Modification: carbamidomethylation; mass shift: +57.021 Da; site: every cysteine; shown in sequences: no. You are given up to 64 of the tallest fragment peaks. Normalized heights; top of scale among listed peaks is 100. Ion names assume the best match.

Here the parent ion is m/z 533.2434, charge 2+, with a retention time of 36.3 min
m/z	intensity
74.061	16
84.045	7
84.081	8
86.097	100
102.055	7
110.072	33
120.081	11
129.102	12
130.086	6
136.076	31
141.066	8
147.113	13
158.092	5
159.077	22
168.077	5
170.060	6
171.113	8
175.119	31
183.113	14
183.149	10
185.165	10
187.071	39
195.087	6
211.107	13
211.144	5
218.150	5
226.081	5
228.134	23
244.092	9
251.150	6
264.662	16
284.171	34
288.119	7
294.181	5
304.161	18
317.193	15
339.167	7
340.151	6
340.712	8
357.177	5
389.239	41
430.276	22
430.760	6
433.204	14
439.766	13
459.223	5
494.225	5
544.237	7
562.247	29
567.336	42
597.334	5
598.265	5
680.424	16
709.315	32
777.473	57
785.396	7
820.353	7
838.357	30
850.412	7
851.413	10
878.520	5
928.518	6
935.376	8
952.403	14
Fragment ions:
175.119	y1
304.161	y2
433.204	y3
562.247	y4
709.315	y5
838.357	y6
952.403	y7
228.134	b2
357.177	b3
158.092	y1-17
544.237	y4-18
820.353	y6-18
935.376	y7-17
211.107	b2-17
339.167	b3-18
340.151	b3-17
84.045	Imm-E-18
86.097	Imm-L/I
102.055	Imm-E
120.081	Imm-F
Sequence: LNEFEEER
P(correct): 0.90
Explained intensity: 38%
Cleavages seen: 7 of 7
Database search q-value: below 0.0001
Observed mass: 1064.472 Da
Probable second peptide in the scan: GETPLHLAAR/2 at m/z 532.80, with b2 187.071, b3 288.119, y3 317.193, y4 430.276, y5 567.336, y6 680.424, y7 777.473, y8 878.520

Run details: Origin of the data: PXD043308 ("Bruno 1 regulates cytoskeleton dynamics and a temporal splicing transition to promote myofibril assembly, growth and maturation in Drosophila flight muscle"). Organism: Drosophila melanogaster. Proteins were digested with trypsin. Acquisition: HCD on Q Exactive HF.